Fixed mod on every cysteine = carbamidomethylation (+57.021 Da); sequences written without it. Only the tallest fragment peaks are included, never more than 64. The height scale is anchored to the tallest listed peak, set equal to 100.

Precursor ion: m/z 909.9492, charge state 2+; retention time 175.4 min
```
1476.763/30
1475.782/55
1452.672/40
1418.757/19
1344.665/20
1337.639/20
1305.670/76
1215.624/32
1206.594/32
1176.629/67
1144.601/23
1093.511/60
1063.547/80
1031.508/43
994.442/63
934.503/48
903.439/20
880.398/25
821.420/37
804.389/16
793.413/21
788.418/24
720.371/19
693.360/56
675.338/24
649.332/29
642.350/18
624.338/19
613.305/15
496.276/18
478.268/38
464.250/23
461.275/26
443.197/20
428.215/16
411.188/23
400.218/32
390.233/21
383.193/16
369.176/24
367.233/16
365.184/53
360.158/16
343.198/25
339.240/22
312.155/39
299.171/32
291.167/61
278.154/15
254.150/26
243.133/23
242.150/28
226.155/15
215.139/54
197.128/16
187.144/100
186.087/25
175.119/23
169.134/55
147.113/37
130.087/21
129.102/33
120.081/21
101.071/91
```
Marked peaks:
129.102 y1-H2O+
130.087 y1-NH3+
147.113 y1+
254.150 internal GPV
291.167 y3+
312.155 internal PVD
339.240 a4+
360.158 internal DML
367.233 b4+
369.176 internal GPVD
390.233 y4+
443.197 internal PVDM
461.275 y5+
464.250 b5-H2O+
613.305 b6+
649.332 y7+
720.371 y8+
880.398 y9+
994.442 y10+
1093.511 y11+
1206.594 y12+
1337.639 y13+
1452.672 y14+
Putative peptide: LGPVDMLVNCAGMAVSGK (confidence 0.99)
Calculated mass: 1817.8838 Da; Precursor error: +0.0 ppm; Intensity explained: 32%; Cleavages seen: 12 of 17; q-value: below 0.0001; Protein: 3-ketodihydrosphingosine reductase (KDSR, Q06136); Residues: 112-129; Protein's organism: Homo sapiens; Measured neutral mass: 1817.884 Da
Probably mixed in: TLQGLEIELQSQLSMK [z=2] - b2+ 215.139, y2+ 278.154, b3+ 343.198, y3+ 365.184, b4+ 400.218, y4+ 478.268, y6+ 693.360, y7+ 821.420, y8+ 934.503, y9+ 1063.547, y10+ 1176.629, y11+ 1305.670, y12+ 1418.757, y13+ 1475.782

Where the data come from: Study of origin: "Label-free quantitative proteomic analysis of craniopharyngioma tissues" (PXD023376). Origin (species): Homo sapiens. Conditions of this sample: material: tumor tissue; clinical group: adamantinomatous craniopharyngioma. Proteins were proteolysed with trypsin. Mass spectrometer Q Exactive Plus, fragmentation HCD.